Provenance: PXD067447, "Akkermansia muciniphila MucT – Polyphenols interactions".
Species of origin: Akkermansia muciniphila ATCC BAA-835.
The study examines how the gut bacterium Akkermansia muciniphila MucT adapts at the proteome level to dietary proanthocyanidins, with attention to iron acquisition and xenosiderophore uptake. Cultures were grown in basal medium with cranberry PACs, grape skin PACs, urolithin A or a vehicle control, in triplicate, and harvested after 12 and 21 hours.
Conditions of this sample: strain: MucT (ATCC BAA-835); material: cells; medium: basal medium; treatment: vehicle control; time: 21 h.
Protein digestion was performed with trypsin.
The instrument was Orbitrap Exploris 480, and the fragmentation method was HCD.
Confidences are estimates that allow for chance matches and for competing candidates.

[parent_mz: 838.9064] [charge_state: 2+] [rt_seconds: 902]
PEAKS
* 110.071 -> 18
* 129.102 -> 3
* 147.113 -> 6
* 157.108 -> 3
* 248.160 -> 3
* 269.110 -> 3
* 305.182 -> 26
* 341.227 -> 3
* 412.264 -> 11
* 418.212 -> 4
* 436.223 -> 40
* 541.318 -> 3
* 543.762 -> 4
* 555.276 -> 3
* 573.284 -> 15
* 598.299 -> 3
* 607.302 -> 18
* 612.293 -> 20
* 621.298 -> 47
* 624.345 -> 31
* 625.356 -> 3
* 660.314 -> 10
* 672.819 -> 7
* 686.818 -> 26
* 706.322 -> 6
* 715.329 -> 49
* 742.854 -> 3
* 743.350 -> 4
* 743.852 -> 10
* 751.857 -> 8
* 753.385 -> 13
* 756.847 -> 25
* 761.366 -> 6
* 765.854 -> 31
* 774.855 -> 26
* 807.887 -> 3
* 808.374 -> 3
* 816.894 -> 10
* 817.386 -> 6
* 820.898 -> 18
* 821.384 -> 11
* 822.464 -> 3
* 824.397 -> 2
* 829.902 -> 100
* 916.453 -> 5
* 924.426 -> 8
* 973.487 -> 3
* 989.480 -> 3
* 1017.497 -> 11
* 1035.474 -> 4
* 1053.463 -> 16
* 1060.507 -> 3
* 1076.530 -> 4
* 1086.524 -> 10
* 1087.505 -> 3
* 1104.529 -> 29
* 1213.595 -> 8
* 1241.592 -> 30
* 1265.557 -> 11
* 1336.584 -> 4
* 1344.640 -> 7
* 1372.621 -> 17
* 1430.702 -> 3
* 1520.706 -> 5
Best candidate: RIAAPDEYTSHMGTK (99%)
Mods: none; Chemical formula: C71H113N21O24S; Theoretical neutral mass: 1675.7988 Da; Intensity explained: 82%; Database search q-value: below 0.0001; Neutral mass: 1675.798 Da; Order taken from the database: I2-A3, P5-D6
Matched peaks: 829.902 precursor-H2O^2, 715.329 b13^2, 621.298 b11^2, 436.223 y4, 765.854 b14^2, 624.345 b6, 1241.592 b11, 1104.529 b10, 305.182 y3, 686.818 b12^2, 756.847 b14-H2O^2, 612.293 b11-H2O^2, 110.071 immonium H, 1372.621 b12, 1053.463 y9, 573.284 y5, 753.385 b7, 412.264 b4, 1017.497 b9, 1265.557 y11, 660.314 y6, 1086.524 b10-H2O, 751.857 y14-H2O^2, 924.426 y8, 1213.595 a11, 1344.640 a12, 706.322 b13-H2O^2, 761.366 y7, 147.113 y1, 916.453 b8, 1520.706 y14, 743.350 y7-H2O, 543.762 b10-H2O^2, 1336.584 y12, 1076.530 a10, 418.212 y4-H2O, 341.227 b3, 555.276 y5-H2O, 129.102 y1-H2O, 248.160 y2, 1087.505 b10-NH3